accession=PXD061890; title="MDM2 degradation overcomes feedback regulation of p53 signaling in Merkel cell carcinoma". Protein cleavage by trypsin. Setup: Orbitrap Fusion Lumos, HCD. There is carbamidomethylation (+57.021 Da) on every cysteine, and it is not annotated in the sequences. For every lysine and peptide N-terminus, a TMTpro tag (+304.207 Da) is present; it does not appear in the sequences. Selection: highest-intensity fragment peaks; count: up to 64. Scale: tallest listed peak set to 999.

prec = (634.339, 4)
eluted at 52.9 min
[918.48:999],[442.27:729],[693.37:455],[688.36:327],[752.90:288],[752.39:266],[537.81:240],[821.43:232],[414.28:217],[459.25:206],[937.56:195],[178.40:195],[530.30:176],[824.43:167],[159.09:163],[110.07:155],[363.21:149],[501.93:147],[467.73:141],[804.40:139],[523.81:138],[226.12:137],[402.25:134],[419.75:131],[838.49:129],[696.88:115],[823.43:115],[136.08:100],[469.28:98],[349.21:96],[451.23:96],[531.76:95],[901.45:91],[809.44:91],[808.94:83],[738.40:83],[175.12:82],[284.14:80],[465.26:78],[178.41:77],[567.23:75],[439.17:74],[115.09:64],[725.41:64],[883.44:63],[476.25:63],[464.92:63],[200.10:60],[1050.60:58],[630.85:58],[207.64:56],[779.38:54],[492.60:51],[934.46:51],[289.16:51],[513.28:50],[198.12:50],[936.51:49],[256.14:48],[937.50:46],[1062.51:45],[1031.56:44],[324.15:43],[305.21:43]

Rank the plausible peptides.
HPWIVHWDQLPQYQLNR (99%)

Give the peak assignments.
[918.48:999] [y7],[442.27:729] [b1],[693.37:455] [y5],[688.36:327] [b8^2],[752.90:288] [b9^2 iso1],[752.39:266] [b9^2],[537.81:240] [b6^2],[821.43:232] [y6],[414.28:217] [a1],[459.25:206] [b8^3],[937.56:195] [b5],[178.40:195] [none],[530.30:176] [y4],[824.43:167] [none],[159.09:163] [imm. W],[110.07:155] [imm. H],[363.21:149] [b3^2],[501.93:147] [b9^3],[467.73:141] [none],[804.40:139] [y6-NH3],[523.81:138] [none],[226.12:137] [internal PQ],[402.25:134] [y3],[419.75:131] [b4^2],[838.49:129] [b4],[696.88:115] [none],[823.43:115] [none],[136.08:100] [imm. Y],[469.28:98] [b5^2],[349.21:96] [none],[451.23:96] [y7-NH3^2],[531.76:95] [none],[901.45:91] [y7-NH3],[809.44:91] [b10^2 iso1],[808.94:83] [b10^2],[738.40:83] [none],[175.12:82] [y1],[284.14:80] [internal PW],[465.26:78] [none],[178.41:77] [none],[567.23:75] [internal HWDQ],[439.17:74] [internal HWD],[115.09:64] [none],[725.41:64] [b3],[883.44:63] [none],[476.25:63] [none],[464.92:63] [none],[200.10:60] [none],[1050.60:58] [none],[630.85:58] [b7^2],[207.64:56] [none],[779.38:54] [none],[492.60:51] [none],[934.46:51] [none],[289.16:51] [y2],[513.28:50] [y4-NH3],[198.12:50] [internal PQ-CO],[936.51:49] [none],[256.14:48] [internal PW-CO],[937.50:46] [none],[1062.51:45] [none],[1031.56:44] [y8],[324.15:43] [internal HW],[305.21:43] [intact tag]